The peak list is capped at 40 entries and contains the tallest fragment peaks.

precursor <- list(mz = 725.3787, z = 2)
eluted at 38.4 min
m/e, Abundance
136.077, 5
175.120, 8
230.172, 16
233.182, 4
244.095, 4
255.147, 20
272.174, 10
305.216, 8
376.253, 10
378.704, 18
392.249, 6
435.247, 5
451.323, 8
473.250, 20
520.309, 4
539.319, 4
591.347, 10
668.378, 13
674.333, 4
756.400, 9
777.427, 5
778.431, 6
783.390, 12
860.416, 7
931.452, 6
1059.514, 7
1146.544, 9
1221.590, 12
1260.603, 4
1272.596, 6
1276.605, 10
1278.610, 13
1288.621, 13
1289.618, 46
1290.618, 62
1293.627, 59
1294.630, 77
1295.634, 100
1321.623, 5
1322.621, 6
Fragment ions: y1 175.12; y2 272.17; y5 473.25; b1 392.25; b2 520.31; b3 591.35; b4 777.43; y2-NH3 255.15; whole tag 305.22
Candidates, best first:
* (+304.21)-SQAWAEGGSPR: fairly high, 90%
Calculated monoisotopic mass: 1448.7333 Da | Explained intensity: 14% | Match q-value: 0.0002 | Protein: Junction-mediating and -regulatory protein (Jmy, Q9QXM1) | Position in protein: 100-110 | Organism: Mus musculus | Precursor neutral mass: 1448.743 Da | Order not fixed by the main ion series: A5-E6, G7-S9

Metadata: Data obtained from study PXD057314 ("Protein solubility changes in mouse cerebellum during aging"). Biological source: Mus musculus. Experimental condition: run type: fraction series; material: cerebellum; fraction: 54. enzyme=trypsin. Fragmentation by HCD; spectra measured on Orbitrap Exploris 480.